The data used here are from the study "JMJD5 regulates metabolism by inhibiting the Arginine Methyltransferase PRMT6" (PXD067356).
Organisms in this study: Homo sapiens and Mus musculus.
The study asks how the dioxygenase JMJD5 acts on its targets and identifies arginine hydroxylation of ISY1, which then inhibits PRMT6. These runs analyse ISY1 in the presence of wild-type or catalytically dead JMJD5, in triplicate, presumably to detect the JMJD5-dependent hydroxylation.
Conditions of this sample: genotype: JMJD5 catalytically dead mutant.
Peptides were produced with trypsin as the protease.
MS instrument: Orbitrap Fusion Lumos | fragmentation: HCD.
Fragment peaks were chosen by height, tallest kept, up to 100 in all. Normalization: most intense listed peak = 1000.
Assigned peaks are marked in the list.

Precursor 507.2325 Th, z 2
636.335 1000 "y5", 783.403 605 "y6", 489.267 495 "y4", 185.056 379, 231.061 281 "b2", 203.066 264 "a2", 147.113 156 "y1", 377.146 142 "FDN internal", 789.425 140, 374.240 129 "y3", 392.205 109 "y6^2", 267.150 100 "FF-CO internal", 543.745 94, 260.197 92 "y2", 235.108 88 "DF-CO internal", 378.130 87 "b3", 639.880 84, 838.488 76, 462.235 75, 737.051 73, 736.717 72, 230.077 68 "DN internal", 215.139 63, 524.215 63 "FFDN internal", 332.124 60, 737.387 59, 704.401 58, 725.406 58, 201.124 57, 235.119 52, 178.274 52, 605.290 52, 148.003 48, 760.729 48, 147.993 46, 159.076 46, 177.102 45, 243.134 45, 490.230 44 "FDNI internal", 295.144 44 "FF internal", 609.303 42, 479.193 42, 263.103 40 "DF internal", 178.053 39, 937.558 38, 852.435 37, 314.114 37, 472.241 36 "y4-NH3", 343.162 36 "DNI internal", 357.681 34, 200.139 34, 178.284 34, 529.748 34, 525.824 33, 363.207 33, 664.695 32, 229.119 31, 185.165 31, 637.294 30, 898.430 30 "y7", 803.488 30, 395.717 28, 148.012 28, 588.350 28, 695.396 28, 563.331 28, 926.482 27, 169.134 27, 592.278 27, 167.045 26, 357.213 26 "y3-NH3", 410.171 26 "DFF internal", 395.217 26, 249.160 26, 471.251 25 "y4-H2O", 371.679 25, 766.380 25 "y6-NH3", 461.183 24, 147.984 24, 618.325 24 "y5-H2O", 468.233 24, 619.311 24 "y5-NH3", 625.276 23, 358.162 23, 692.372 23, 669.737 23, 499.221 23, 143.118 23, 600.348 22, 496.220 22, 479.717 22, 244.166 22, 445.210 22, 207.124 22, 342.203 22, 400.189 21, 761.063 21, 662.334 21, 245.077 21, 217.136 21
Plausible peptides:
1) DDFFDNIK - 99%
Share of listed intensity explained: 56%
Cleavages seen: 7 of 7
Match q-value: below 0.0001
Protein: snRNA-activating protein complex subunit 1 (SNAPC1, Q16533)
Protein's organism: Homo sapiens
Stretches of unproven order: none